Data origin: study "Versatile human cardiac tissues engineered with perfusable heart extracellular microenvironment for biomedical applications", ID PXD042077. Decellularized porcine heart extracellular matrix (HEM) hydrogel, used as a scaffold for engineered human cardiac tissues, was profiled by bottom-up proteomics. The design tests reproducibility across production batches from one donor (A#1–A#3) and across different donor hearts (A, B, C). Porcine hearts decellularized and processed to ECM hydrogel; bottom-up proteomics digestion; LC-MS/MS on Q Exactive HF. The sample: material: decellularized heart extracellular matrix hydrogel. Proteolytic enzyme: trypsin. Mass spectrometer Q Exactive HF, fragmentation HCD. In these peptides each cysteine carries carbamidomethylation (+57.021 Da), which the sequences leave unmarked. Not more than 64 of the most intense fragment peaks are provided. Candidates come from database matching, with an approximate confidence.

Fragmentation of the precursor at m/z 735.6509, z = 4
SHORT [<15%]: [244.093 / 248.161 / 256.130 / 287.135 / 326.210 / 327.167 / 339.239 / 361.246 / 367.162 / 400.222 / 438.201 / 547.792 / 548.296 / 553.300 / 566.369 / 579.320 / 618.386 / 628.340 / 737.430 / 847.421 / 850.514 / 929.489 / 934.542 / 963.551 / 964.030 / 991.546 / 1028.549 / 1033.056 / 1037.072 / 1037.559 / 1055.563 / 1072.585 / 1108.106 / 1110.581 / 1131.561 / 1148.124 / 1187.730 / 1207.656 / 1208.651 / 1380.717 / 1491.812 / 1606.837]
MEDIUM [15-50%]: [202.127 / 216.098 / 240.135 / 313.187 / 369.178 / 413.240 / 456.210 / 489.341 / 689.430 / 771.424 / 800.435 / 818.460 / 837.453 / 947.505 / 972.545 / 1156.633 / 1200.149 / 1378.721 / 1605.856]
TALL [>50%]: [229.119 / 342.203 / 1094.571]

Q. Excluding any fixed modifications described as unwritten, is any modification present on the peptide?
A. None.

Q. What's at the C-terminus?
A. Lysine (K)

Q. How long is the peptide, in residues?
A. Residue count: 27.

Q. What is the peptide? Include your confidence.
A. DILAQSPAAEPLKNIGNLFEEAEKLTK (prob. 99%)

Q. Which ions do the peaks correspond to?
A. {"int(QS)": 216.098, "b2": 229.119, "int(PAA)": 240.135, "y2": 248.161, "int(SPA)": 256.130, "int(AQS)": 287.135, "int(LAQ)": 313.187, "int(SPAA)": 327.167, "int(PLK)": 339.239, "b3": 342.203, "y3": 361.246, "int(PAAE)": 369.178, "int(LAQS)": 400.222, "b4": 413.240, "y4": 489.341, "y9^2": 547.792, "y9^2 iso1": 548.296, "int(PLKNI)": 566.369, "y5": 618.386, "y21^3": 771.424, "y22^3": 800.435, "y7": 818.460, "y8-18": 929.489, "y8": 947.505, "y17-18^2": 963.551, "y17-17^2": 964.030, "y17^2": 972.545, "y18-17^2": 1028.549, "y18^2": 1037.072, "y19^2": 1072.585, "y9": 1094.571, "y20^2": 1108.106, "y21-17^2": 1148.124, "y21^2": 1156.633, "y22^2": 1200.149, "y10": 1207.656, "y10 iso1": 1208.651, "y12": 1378.721, "y13": 1491.812, "y14": 1605.856}